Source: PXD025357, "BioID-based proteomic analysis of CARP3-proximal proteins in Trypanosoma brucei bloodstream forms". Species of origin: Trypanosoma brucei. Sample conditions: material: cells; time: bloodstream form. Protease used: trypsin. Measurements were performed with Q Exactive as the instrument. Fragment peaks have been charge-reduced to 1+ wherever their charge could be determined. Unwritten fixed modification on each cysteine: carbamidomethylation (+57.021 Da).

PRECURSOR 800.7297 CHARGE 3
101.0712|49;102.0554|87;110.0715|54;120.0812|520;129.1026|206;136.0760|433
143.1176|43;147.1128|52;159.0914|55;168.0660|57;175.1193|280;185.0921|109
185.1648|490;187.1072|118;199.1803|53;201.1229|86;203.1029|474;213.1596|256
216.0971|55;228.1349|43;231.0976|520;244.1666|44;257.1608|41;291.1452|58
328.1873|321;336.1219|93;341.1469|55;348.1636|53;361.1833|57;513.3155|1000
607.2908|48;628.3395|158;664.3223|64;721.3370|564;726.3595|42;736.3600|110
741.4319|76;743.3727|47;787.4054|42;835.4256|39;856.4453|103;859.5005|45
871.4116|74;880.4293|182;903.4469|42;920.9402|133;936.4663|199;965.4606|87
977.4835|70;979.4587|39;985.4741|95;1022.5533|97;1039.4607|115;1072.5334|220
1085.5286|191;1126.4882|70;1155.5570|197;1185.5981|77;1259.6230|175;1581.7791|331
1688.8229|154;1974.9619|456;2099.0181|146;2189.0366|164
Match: TEAGLNLYSHELSEDIDPVAAR
ID confidence: fairly confident
Modified residues: none
Error: +2.8 ppm
From protein: Aminomethyltransferase (Tb11.01.1440, Q383W2)
Location: 234-255
Organism: Trypanosoma brucei
Fragment ions:
102.06 Imm-E
110.07 Imm-H
136.08 Imm-Y
175.12 y1
203.10 a2
231.10 b2
257.16 y5(2+)
341.15 b4-H2O
513.32 y5
628.34 y6
726.36 y13(2+)
741.43 y7
856.45 y8
1072.53 y10
1085.53 y20(2+)
1185.60 y11
2099.02 y19